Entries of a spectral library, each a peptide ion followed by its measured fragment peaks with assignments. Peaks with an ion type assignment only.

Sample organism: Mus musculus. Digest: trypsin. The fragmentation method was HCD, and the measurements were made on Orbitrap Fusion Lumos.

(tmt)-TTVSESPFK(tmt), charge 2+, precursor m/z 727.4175
<peaks>
mz[201.123] = 2 (TV internal)
mz[217.081] = 2 (SE internal)
mz[230.170] = 100 (whole tag)
mz[303.222] = 12 (a1)
mz[304.114] = 2 (SES internal)
mz[331.217] = 25 (b1)
mz[376.275] = 40 (y1)
mz[401.165] = 2 (SESP internal)
mz[404.270] = 7 (a2)
mz[414.254] = 8 (b2-H2O)
mz[432.265] = 30 (b2)
mz[503.338] = 13 (a3)
mz[513.324] = 3 (b3-H2O)
mz[523.344] = 9 (y2)
mz[531.334] = 21 (b3)
mz[590.370] = 5 (a4)
mz[600.354] = 3 (b4-H2O)
mz[618.365] = 21 (b4)
mz[620.396] = 64 (y3)
mz[689.416] = 2 (y4-H2O)
mz[707.428] = 38 (y4)
mz[718.411] = 9 (p-H2O^2)
mz[719.413] = 15 (a5)
mz[729.398] = 7 (b5-H2O)
mz[747.408] = 36 (b5)
mz[806.445] = 12 (a6)
mz[816.430] = 5 (b6-H2O)
mz[834.440] = 32 (b6)
mz[836.470] = 11 (y5)
mz[905.491] = 3 (y6-H2O)
mz[913.487] = 2 (b7-H2O)
mz[923.503] = 32 (y6)
mz[1022.571] = 11 (y7)
mz[1050.572] = 6 (a8)
mz[1078.558] = 5 (b8)
mz[1123.619] = 14 (y8)
</peaks>
P(correct): 0.99